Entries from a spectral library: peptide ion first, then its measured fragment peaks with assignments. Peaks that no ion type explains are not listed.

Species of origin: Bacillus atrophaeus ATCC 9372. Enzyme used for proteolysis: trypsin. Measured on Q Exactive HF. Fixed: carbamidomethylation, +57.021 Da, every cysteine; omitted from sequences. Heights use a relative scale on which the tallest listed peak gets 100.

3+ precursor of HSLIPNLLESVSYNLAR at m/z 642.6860
136.075 | 11 [imm(Y)]
175.118 | 18 [y(1)]
212.102 | 12 [internal PN]
215.139 | 6 [internal LE-CO]
225.098 | 7 [b(2)]
243.132 | 7 [internal LE]
246.156 | 6 [y(2)]
325.188 | 8 [internal IPN]
331.683 | 6 [b(6)++]
338.181 | 12 [b(3)]
388.225 | 20 [b(7)++]
423.270 | 8 [a(4)]
444.767 | 6 [b(8)++]
451.265 | 53 [b(4)]
473.283 | 13 [y(4)]
636.345 | 30 [y(5)]
644.348 | 5 [b(6)-H2O]
662.360 | 80 [b(6)]
723.376 | 100 [y(6)]
747.449 | 8 [a(7)]
757.428 | 5 [b(7)-H2O]
775.445 | 68 [b(7)]
822.446 | 24 [y(7)]
888.530 | 10 [b(8)]
909.476 | 53 [y(8)]
1020.509 | 10 [y(9)-H2O]
1021.498 | 7 [y(9)-NH3]
1038.518 | 63 [y(9)]
1086.592 | 14 [b(10)-H2O]
1151.604 | 11 [y(10)]
Confidence: almost certain, 99%

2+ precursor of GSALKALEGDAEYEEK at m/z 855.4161
129.102 | 63 [y(1)-H2O]
198.087 | 63 [b(3)-H2O]
216.097 | 38 [b(3)]
258.144 | 26 [y(2)-H2O]
276.152 | 20 [y(2)]
301.184 | 21 [a(4)]
329.182 | 34 [b(4)]
510.300 | 16 [b(6)-H2O]
528.310 | 38 [b(6)]
568.254 | 28 [y(4)]
641.380 | 19 [b(7)]
691.322 | 32 [y(12)++]
768.327 | 39 [y(6)]
940.384 | 60 [y(8)]
1069.421 | 40 [y(9)]
1182.504 | 54 [y(10)]
1253.549 | 100 [y(11)]
Confidence: almost certain, 99%

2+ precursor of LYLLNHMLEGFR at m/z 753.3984
110.071 | 14 [imm(H)]
120.081 | 33 [imm(F)]
136.076 | 39 [imm(Y)]
175.119 | 25 [y(1)]
199.180 | 9 [internal LL-CO]
200.139 | 11 [internal LN-CO]
227.175 | 8 [internal LL]
228.135 | 7 [internal LN]
249.159 | 61 [a(2)]
277.154 | 100 [b(2)]
379.207 | 30 [y(3)]
390.238 | 40 [b(3)]
445.222 | 12 [y(7)++]
493.729 | 8 [y(8)-NH3++]
502.240 | 16 [y(8)++]
508.250 | 15 [y(4)]
550.272 | 13 [y(9)-NH3++]
558.784 | 17 [y(9)++]
606.813 | 6 [y(10)-NH3++]
615.326 | 26 [y(10)++]
621.331 | 29 [y(5)]
688.343 | 10 [y(11)-NH3++]
696.858 | 17 [y(11)++]
744.882 | 17 [p-NH3++]
885.467 | 8 [b(7)]
889.431 | 53 [y(7)]
986.456 | 12 [y(8)-NH3]
1003.475 | 78 [y(8)]
1099.532 | 6 [y(9)-NH3]
1116.563 | 43 [y(9)]
1229.646 | 27 [y(10)]
Confidence: almost certain, 99%

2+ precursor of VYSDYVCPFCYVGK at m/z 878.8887
129.102 | 25 [y(1)-H2O]
136.075 | 100 [imm(Y)]
147.112 | 14 [y(1)]
186.124 | 10 [y(2)-H2O]
204.134 | 20 [y(2)]
235.143 | 87 [a(2)]
263.138 | 31 [b(2)]
279.097 | 11 [internal DY]
348.117 | 12 [internal YSD-H2O]
366.128 | 32 [internal YSD]
405.159 | 19 [internal CPF]
447.185 | 11 [b(4)-H2O]
465.200 | 23 [b(4)]
466.264 | 16 [y(4)]
529.190 | 10 [internal YSDY]
568.219 | 10 [internal PFCY]
600.263 | 10 [a(5)]
626.300 | 19 [y(5)]
628.256 | 15 [b(5)]
667.286 | 14 [internal PFCYV]
773.365 | 10 [y(6)]
870.420 | 82 [y(7)]
1013.423 | 10 [y(8)-NH3]
1030.445 | 92 [y(8)]
1129.515 | 39 [y(9)]
1407.600 | 10 [y(11)]
1494.623 | 27 [y(12)]
Confidence: almost certain, 99%